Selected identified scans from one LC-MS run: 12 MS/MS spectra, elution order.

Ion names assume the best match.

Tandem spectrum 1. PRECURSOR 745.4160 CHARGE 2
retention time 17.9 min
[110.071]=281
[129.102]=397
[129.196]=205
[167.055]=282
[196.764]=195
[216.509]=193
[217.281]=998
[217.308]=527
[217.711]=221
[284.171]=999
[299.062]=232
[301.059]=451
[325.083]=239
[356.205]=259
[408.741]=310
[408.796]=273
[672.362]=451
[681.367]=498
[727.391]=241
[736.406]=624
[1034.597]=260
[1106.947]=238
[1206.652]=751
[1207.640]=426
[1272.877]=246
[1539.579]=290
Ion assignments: y2 +HK (284.171), y12^2+ (681.367), b9 (1034.597), b11 +GD (1206.652), b12^2+ +H (672.362), y1-18 (129.102), precursor-18^2+ (736.406), H immonium (110.071)
Match: KEHTGRLVIGDHK
Confidence in the match: 0.90
Chemical formula: C64H108N22O19 | Order not fixed by the main ion series: E2-I9, G10-D11

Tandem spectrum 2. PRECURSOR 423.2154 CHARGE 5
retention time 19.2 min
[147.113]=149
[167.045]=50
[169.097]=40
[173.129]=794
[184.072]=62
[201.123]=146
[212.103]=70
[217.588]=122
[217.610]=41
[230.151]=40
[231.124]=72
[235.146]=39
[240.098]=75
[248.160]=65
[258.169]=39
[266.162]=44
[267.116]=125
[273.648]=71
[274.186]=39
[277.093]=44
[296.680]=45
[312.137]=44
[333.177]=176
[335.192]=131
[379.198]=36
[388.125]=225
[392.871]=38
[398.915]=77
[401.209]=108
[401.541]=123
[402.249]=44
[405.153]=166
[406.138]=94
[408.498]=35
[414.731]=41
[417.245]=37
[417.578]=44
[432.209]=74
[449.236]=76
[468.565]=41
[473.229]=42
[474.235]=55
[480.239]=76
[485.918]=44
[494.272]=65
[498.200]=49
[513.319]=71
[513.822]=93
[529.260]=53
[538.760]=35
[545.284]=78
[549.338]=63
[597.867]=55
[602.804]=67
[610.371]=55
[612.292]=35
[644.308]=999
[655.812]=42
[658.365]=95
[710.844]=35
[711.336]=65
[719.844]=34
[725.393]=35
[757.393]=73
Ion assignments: y1 +K (147.113), y2 +T (248.160), y3 +S (335.192), y4 +N (449.236), y5^2+ +P (273.648), b2 +KH (266.162), b4 +LD (494.272), b10^2+ (602.804), b12^3+ +FS (480.239), y2-18 (230.151), y4-17 (432.209), y5-17 (529.260), b12-18^2+ (710.844), b12-17^2+ (711.336)
Match: KHLDTKENTHFSQPNSTK
Confidence in the match: 0.99
Chemical formula: C90H142N28O31 | Organism: Mus musculus | Order not fixed by the main ion series: K1-H2, L3-D4, T5-H10, F11-S12

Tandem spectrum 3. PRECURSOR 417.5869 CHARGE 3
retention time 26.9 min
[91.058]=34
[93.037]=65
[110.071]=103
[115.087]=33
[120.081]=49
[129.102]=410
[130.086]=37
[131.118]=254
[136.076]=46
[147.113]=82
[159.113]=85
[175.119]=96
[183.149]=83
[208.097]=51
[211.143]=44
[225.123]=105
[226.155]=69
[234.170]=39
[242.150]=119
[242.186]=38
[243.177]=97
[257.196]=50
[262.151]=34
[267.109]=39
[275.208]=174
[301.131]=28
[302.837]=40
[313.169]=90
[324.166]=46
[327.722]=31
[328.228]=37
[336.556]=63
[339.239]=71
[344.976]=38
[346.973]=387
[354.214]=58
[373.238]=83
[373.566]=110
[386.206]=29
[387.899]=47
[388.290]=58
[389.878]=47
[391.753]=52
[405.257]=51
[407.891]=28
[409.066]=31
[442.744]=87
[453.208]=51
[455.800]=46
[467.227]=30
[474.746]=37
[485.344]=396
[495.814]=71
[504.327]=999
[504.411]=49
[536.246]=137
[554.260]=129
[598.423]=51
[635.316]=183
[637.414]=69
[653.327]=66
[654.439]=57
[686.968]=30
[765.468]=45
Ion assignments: y1 +K (147.113), y2 +K (275.208), y3 +I (388.290), y4 +P (485.344), y4^2+ (243.177), y5 +L (598.423), b3 +SVH (324.166), b4 +E (453.208), b5 +T (554.260), b6 +V (653.327), y1-18 (129.102), y1-17 (130.086), y2-18 (257.196), b5-18 (536.246), b6-18 (635.316), a2 (159.113), internal-PIK (339.239), internal-VHET (467.227), H immonium (110.071)
Match: SVHETVLPIKK
Confidence in the match: 0.99
Chemical formula: C57H99N15O16 | Organism: Mus musculus | Order not fixed by the main ion series: S1-H3

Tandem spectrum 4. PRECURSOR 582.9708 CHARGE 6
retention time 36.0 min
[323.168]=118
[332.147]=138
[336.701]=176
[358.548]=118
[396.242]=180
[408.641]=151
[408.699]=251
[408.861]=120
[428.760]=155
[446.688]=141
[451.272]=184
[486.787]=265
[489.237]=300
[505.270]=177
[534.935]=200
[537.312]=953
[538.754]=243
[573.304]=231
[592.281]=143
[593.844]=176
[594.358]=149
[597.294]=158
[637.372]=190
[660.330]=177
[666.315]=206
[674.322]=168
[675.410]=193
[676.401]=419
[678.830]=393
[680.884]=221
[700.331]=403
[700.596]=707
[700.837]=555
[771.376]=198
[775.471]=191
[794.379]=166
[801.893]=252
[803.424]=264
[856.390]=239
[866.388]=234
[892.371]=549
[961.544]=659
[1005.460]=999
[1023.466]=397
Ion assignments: y5^2+ (336.701), y7^2+ +TK (451.272), y8^2+ +A (486.787), y9^2+ +T (537.312), y9^3+ (358.548), y10^3+ +L (396.242), y11^2+ +S (637.372), y12^2+ +S (680.884), y15^2+ +SGT (803.424), b14^2+ (801.893), b14^3+ (534.935)
Match: KRPLESGNESFKDNPSTSGTSSLTATKPFRPR
Confidence in the match: 0.90
Chemical formula: C149H242N46O51 | Organism: Mus musculus | Order not fixed by the main ion series: K1-N14, P15-T17, S18-T20, T26-K27, P28-R32

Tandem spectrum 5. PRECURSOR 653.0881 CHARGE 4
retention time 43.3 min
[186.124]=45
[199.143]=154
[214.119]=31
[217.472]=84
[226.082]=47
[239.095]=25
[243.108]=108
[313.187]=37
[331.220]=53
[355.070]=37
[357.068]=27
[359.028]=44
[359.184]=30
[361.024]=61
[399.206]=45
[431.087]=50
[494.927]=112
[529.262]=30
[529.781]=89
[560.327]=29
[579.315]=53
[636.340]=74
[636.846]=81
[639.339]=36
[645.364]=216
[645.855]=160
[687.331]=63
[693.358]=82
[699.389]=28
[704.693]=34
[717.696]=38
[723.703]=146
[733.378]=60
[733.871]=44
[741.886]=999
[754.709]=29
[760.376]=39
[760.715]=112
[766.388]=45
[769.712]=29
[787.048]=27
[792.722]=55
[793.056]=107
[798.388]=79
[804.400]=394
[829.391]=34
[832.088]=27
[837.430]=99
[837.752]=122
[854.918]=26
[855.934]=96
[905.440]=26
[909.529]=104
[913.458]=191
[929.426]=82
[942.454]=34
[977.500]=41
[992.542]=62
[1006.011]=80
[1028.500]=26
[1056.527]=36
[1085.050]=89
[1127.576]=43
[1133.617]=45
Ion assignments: y2 +RR (331.220), y5^2+ +QEE (359.184), y8^2+ +VIE (529.781), y9^2+ +V (579.315), y10^2+ +N (636.340), y11^2+ +N (693.358), y12^2+ +P (741.886), y12^3+ (494.927), y14^2+ +LD (855.934), y15^2+ +D (913.458), y16^2+ +K (977.500), y17^2+ +G (1006.011), y18^2+ +T (1056.527), y18^3+ (704.693), y19^2+ +G (1085.050), y19^3+ (723.703), y20^3+ +Q (766.388), y21^3+ +N (804.400), y22^3+ +V (837.430), b2 +VV (199.143), b3 +N (313.187), b11 (1127.576), y6-17 (829.391), y7-17 (942.454), y12-17^2+ (733.378), internal-GK (186.124), internal-VN (214.119), internal-NQ (243.108), y10^2+ iso1 (636.846)
Match: VVNQGTGKDLDPNNVVIEQEERR
Confidence in the match: 0.99
Chemical formula: C108H181N35O40 | Organism: Mus musculus | Order not fixed by the main ion series: L10-D11, V16-E18, Q19-E21

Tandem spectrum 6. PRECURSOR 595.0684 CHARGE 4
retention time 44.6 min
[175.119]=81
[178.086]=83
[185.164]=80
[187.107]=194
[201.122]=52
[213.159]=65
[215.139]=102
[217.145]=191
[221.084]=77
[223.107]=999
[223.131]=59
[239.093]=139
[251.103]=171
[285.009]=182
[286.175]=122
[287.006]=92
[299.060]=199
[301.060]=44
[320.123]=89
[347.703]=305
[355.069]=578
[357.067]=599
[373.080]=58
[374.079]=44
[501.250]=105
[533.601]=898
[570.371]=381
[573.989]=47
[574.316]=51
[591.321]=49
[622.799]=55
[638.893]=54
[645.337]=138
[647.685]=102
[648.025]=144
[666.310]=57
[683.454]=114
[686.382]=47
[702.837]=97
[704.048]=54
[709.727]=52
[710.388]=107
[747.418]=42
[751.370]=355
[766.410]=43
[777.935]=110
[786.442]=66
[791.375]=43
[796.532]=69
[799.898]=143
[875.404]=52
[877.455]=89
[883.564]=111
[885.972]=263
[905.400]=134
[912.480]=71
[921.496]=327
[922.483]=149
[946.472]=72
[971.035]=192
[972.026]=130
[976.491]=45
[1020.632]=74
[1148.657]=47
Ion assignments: y5 (570.371), y6 +L (683.454), y7 +I (796.532), y8 +S (883.564), y9 +H (1020.632), y11^2+ +KQ (638.893), y13^2+ +YD (777.935), y15^2+ +SE (885.972), y16^2+ +A (921.496), y17^2+ +V (971.035), y17^3+ (647.685), y19^3+ +SV (709.727), b2 +SY (251.103), b14^2+ (791.375), y15-17^2+ (877.455), y16-18^2+ (912.480), b3-18 (320.123), a2 (223.107), internal-SVV (286.175), y17^3+ iso1 (648.025)
Match: SYSVVASEYDKQHSILPARVK
Confidence in the match: 0.99
Chemical formula: C106H169N29O33 | Organism: Mus musculus | Order not fixed by the main ion series: S1-Y2, S3-V4, S7-E8, Y9-D10, K11-Q12, P17-K21

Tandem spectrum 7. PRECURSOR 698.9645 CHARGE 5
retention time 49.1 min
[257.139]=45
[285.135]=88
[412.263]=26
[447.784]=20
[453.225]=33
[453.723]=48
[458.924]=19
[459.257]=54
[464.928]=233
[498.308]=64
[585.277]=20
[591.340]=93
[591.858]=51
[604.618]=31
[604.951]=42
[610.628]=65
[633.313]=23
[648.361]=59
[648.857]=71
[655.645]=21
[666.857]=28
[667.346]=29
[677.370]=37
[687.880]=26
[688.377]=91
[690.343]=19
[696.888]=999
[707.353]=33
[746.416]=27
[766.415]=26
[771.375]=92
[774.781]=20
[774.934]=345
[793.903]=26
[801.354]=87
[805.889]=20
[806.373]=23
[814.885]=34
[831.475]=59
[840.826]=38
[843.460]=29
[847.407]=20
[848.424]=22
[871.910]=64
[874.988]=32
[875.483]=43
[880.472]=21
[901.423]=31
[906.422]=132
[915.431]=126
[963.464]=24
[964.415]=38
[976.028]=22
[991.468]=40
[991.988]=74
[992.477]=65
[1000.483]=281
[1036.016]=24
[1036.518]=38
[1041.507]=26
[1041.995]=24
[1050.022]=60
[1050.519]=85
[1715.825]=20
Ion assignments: y7^2+ (412.263), y8^2+ +A (447.784), y9^2+ +T (498.308), y11^2+ +GE (591.340), y12^2+ +N (648.361), y13^2+ +P (696.888), y13^3+ (464.928), y14^2+ +V (746.416), y15^2+ +G (774.934), y16^2+ +L (831.475), y17^2+ +S (874.988), b2 +HF (285.135), b5 +SVN (585.277), b7 +TD (801.354), b8 +Y (964.415), b12^2+ (707.353), b13^2+ +Q (771.375), b14^2+ +S (814.885), b15^2+ +N (871.910), b16^2+ +S (915.431), b16^3+ (610.628), b18^2+ +LG (1000.483), b19^2+ +V (1050.022), y13-18^2+ (687.880), y13-17^2+ (688.377), y15-17^2+ (766.415), b4-18 (453.225), b14-18^2+ (805.889), b14-17^2+ (806.373), b16-18^2+ (906.422), b17-17^2+ (963.464), b19-17^2+ (1041.507), a2 (257.139), y12^2+ iso1 (648.857), y17^2+ iso1 (875.483), b19^2+ iso1 (1050.519)
Match: HFSVNTDYPRPVQSNSLGVPNGETAPPLKGRR
Confidence in the match: 0.99
Chemical formula: C152H240N48O47 | Organism: Mus musculus | Order not fixed by the main ion series: H1-F2, S3-N5, T6-D7, P9-V12, G22-E23, P26-R32

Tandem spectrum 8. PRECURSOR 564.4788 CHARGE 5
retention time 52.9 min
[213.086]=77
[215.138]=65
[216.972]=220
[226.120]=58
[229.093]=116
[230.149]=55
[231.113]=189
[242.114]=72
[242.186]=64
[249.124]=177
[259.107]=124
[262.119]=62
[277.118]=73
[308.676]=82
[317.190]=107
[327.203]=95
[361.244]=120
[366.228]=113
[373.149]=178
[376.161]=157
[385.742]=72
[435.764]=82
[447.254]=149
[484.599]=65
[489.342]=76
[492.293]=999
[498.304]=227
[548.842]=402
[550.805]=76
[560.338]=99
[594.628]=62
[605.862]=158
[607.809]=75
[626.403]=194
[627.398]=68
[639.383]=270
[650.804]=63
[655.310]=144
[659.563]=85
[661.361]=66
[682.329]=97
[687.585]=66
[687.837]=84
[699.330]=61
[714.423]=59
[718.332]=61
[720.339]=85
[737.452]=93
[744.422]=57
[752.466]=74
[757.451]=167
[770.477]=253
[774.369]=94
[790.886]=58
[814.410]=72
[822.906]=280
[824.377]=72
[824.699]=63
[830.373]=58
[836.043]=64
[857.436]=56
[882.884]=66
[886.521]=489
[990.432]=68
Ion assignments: y3 +TLK (361.244), y4 +K (489.342), y5 +H (626.403), y6 +M (757.451), y7^2+ +L (435.764), y10^2+ +DND (607.809), y13^2+ +DAF (774.369), y14^2+ +P (822.906), y15^3+ +H (594.628), y21^3+ (836.043), b5 (498.304), b6 +Y (661.361), y2-18 (242.186), b13-18^2+ (720.339)
Match: ALKGQYNFDHPDAFDNDLMHKTLK
Confidence in the match: 0.99
Chemical formula: C126H188N34O38S | Organism: Mus musculus | Order not fixed by the main ion series: A1-K3, G4-Q5, N7-D9, D12-F14, D15-D17, T22-K24

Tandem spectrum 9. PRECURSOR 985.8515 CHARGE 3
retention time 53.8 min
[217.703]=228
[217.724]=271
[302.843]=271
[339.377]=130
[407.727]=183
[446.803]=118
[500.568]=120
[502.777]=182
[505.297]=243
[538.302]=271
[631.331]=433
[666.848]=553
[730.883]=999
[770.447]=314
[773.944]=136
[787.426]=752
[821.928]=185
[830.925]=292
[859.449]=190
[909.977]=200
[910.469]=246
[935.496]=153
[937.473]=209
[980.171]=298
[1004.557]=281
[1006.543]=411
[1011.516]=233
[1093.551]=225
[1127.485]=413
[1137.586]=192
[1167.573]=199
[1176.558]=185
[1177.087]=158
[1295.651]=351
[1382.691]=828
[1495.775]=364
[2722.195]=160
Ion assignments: y4 (505.297), y9 (1006.543), y10 +M (1137.586), y12 +GT (1295.651), y13 +S (1382.691), y14 +L (1495.775), y21^2+ (1093.551), b7 (770.447), b9 +PH (1004.557), b9^2+ (502.777), b10^2+ +A (538.302), b12^2+ +GE (631.331), b13^2+ +A (666.848), b14^2+ +Q (730.883), b15^2+ +L (787.426), b16^2+ +S (830.925), b17^2+ +G (859.449), b18^2+ +T (909.977), b16-18^2+ (821.928), b23-18^2+ (1167.573), precursor-17^3+ (980.171)
Match: SVQVSRLPHAGEAQLSGTMAMTVVTKEK
Confidence in the match: 0.90
Chemical formula: C125H215N37O41S2 | Organism: Mus musculus | Order not fixed by the main ion series: S1-L7, P8-H9, G11-E12, A20-V24, T25-K28

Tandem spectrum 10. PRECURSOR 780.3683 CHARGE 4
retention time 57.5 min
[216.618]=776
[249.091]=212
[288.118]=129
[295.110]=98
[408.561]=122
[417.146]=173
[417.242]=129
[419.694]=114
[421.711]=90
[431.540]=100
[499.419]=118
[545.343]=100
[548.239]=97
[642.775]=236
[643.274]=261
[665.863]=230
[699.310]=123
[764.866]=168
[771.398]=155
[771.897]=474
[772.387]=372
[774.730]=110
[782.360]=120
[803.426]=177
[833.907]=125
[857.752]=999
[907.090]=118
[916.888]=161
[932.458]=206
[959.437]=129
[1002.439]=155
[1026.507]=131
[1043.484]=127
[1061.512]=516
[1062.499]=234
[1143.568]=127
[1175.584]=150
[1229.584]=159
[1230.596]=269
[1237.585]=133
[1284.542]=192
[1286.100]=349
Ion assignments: y4 (417.242), y5 +K (545.343), y7 +EE (803.426), y8 +E (932.458), y9 +E (1061.512), y21^2+ (1237.585), y22^2+ +P (1286.100), y22^3+ (857.752), b5 (548.239), y9-18 (1043.484), internal-GET (288.118)
Match: IGETM[Oxidation]PSAYSSRYEQDLIEEEEKAQAK
Confidence in the match: 0.90
Chemical formula: C132H208N34O51S | Organism: Mus musculus | Order not fixed by the main ion series: I1-M5, S7-I18, A24-K27

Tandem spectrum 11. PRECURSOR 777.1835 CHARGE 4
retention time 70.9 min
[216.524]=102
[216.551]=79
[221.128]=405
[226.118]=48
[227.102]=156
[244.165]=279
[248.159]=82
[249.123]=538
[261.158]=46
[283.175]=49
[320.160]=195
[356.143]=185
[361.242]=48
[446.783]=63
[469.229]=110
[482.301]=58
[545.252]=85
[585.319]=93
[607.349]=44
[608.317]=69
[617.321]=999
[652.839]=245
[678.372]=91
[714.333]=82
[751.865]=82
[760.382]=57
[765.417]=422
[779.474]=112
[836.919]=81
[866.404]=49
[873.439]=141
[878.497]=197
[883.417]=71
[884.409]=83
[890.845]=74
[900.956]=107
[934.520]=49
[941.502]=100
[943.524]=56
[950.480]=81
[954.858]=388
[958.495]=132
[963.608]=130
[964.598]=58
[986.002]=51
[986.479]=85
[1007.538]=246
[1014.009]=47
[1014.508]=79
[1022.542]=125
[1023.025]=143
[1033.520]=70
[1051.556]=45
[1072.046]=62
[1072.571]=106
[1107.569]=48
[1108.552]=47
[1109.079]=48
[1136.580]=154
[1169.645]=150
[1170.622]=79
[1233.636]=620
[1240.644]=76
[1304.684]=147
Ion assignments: y2 +PK (244.165), y15^2+ (873.439), y17^2+ +GL (958.495), y18^2+ +Q (1022.542), y20^2+ +AV (1107.569), b7 (779.474), b8^2+ +L (446.783), b9 +A (963.608), b9^2+ (482.301), b26^3+ (954.858), y18-17^2+ (1014.009), y23-17^2+ (1240.644), y18-17^2+ iso1 (1014.508)
Match: LLREPGLLAVQGLPEGLAFRRPAEYDPK
Confidence in the match: 0.90
Chemical formula: C142H229N39O39 | Order not fixed by the main ion series: L1-L7, G12-L13, P14-D26, P27-K28
Looks chimeric with: TFAPEEISAM[Oxidation]VLTK (2+, m/z 776.90): y2 (248.159), b2 (249.123), b3 (320.160), y3 (361.242), y5 (607.349), y7 (765.417), y8 (878.497), y9 (1007.538), y10 (1136.580), y11 (1233.636)

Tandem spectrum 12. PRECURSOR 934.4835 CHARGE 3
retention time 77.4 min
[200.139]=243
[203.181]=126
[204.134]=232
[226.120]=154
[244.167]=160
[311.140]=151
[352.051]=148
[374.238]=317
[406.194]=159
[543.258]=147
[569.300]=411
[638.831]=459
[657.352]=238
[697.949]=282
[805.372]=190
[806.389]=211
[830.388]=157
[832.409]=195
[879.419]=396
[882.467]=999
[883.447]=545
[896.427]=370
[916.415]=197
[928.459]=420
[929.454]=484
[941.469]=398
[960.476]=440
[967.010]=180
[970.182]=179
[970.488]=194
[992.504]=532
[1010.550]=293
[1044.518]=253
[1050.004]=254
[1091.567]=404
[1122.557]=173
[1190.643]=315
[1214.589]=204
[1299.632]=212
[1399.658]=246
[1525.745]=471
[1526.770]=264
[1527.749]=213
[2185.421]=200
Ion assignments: y2 +GK (204.134), y4 +GL (374.238), y7 +PGE (657.352), y10 +PAG (882.467), y11 +K (1010.550), y13^2+ +HE (638.831), y16^2+ +GYD (806.389), b5 (569.300), b7 +YF (879.419), b8 +I (992.504), b9 +V (1091.567), b10 +V (1190.643), b13 +GYD (1525.745), b15^2+ +HE (896.427), b16^2+ +K (960.476), b18^2+ +PA (1044.518), b22^2+ (1214.589), b24^2+ +GL (1299.632), y12-17 (1122.557), precursor-18^3+ (928.459)
Match: [Acetyl]-ARLADYFIVVGYDHEKPAGPGEGLGK
Confidence in the match: 0.90
Chemical formula: C128H193N33O38 | Organism: Mus musculus | Order not fixed by the main ion series: A1-D5, Y6-F7, G11-D13, H14-E15, P17-A18, P20-E22, G23-L24, G25-K26

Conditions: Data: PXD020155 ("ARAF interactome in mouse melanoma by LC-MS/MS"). Origin (species): Mus musculus. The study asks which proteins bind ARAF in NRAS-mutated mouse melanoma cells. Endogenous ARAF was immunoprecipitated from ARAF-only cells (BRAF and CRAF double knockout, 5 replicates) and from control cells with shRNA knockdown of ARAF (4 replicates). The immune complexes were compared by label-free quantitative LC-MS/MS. Digested with trypsin. Measured on Q Exactive HF-X (HCD).